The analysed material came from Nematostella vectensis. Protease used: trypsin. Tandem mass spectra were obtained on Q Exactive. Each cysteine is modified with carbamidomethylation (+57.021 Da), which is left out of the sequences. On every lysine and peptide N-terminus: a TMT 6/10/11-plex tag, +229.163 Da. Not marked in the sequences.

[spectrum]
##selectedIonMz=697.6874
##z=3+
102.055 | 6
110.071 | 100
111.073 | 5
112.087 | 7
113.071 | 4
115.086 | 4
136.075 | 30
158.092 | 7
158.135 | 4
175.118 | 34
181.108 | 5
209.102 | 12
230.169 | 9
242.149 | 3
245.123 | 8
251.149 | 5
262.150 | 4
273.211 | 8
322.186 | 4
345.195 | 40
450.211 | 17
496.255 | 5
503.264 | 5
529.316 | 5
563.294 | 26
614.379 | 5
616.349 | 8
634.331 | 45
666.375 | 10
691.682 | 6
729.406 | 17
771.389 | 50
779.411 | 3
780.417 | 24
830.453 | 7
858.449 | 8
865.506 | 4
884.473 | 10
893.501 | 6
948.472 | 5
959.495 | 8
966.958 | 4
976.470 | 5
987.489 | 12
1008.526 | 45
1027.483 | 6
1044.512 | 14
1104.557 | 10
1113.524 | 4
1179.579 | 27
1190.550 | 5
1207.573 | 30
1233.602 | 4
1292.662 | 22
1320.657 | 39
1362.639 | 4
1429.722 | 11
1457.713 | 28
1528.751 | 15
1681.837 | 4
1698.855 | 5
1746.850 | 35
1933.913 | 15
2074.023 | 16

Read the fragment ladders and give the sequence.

The neutral mass of the precursor (m/z 697.6874, 3+) is 2090.040 Da.

Series: y; read from: C-terminus; start: water plus a proton (19.018):
y1 175.118: +156.100 = R
y2 262.150: +87.032 = S
y4 450.211: +188.061 = possibly G + M, or S + T
y5 563.294: +113.083 = L/I
y6 634.331: +71.037 = A
y7 771.389: +137.058 = H
y8 884.473: +113.084 = L/I
y10 1104.557: +220.084 = possibly G + Y
y11 1233.602: +129.045 = E
y12 1362.639: +129.037 = E
y? 1746.850: +384.211 = unidentified residues
From the final y ion to the full peptide (MH+): 344.20 = D with the terminal +229.16

The b-ion series, read from the N-terminus, with a start of 1.007 (one proton):
b1 345.195: +344.188 = D with the terminal +229.16
b3 614.379: +269.184 = possibly L/I + R
b4 729.406: +115.027 = D
b5 858.449: +129.043 = E
b6 987.489: +129.040 = E
b7 1044.512: +57.023 = G
b8 1207.573: +163.061 = Y
b9 1320.657: +113.084 = L/I
b10 1457.713: +137.056 = H
b11 1528.751: +71.038 = A
b13 1698.855: +170.104 = possibly A + V, or G + L/I
Remaining mass between the last b ion and MH+ - H2O: 374.18 = unidentified residues

b 1698.855 plus y 450.211 differs from the neutral mass plus two protons by 57.01 = G
b 1698.855 plus y 262.150 differs from the neutral mass plus two protons by 131.05 = M

So far the sequence reads D(269.184 Da)DEEGYLHALGMSR, with masses in place of the unread parts. Leu and Ile weigh the same, so both are written L.

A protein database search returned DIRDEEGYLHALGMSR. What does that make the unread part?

269.184 Da is IR, whose residues add up to 269.185.
The peptide's calculated mass is 2090.042 Da.

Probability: 99%
Annotated peaks:
110.071: H immonium
771.389: y7+
634.331: y6+
345.195: b1+
1320.657: b9+
1746.850: y15+
175.118: y1+
1207.573: b8+
136.075: Y immonium
1457.713: b10+
1179.579: a8+
563.294: y5+
1292.662: a9+
729.406: b4+
450.211: y4+
1528.751: b11+
1044.512: b7+
209.102: int(HA)
987.489: b6+
1429.722: a10+
884.473: y8+
1104.557: y10+
230.169: cleaved tag
858.449: b5+
245.123: y2-NH3+
959.495: a6+
830.453: a5+
158.092: y1-NH3+
112.087: R-NH3 immonium
1027.483: b7-NH3+
102.055: E immonium
691.682: prec-H2O+++
251.149: int(LH)
1698.855: b13+
181.108: int(HA-CO)
614.379: b3+
1190.550: b8-NH3+
111.073: H immonium isotope
1681.837: b13-NH3+
322.186: int(LHA)
1362.639: y12+
262.150: y2+
1233.602: y11+
242.149: int(ALG)